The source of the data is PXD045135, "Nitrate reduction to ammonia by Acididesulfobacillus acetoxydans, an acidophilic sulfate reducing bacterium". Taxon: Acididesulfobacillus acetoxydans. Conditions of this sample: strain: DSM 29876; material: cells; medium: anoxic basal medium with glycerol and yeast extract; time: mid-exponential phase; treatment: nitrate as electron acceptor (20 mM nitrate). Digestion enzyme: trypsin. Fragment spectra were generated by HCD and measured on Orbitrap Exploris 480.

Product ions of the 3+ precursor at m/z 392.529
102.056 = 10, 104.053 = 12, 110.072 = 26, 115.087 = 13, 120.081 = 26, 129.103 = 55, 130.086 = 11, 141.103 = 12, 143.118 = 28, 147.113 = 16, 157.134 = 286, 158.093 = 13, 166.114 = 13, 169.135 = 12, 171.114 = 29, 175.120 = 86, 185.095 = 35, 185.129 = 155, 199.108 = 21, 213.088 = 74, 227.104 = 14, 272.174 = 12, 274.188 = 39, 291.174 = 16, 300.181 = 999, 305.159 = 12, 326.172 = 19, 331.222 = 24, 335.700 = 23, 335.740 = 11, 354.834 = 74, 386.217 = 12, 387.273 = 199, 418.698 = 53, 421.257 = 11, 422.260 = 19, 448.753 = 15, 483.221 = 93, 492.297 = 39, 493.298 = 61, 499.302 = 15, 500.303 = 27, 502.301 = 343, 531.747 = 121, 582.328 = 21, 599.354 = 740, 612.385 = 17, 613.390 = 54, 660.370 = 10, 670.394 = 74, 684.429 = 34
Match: IPEMAGMDRR 90%
Calculated monoisotopic mass: 1174.5587 Da | Cleavages seen: 5 of 9 | Protein match: Elongator protein 3/MiaB/NifB (DEACI_0319, A0A8S0WDY6) | Measured neutral mass: 1174.565 Da
Assigned peaks: 102.056 is immonium E; 104.053 is immonium M; 158.093 is y1-NH3; 166.114 is y2 2+; 175.120 is y1; 331.222 is y2; 354.834 is y9 3+; 418.698 is y7 2+; 483.221 is y8 2+; 531.747 is y9 2+
Likely interfering peptide: LAPDIVR [z=2] - 185.129 is b2; 274.188 is y2; 387.273 is y3; 502.301 is y4; 599.354 is y5; 670.394 is y6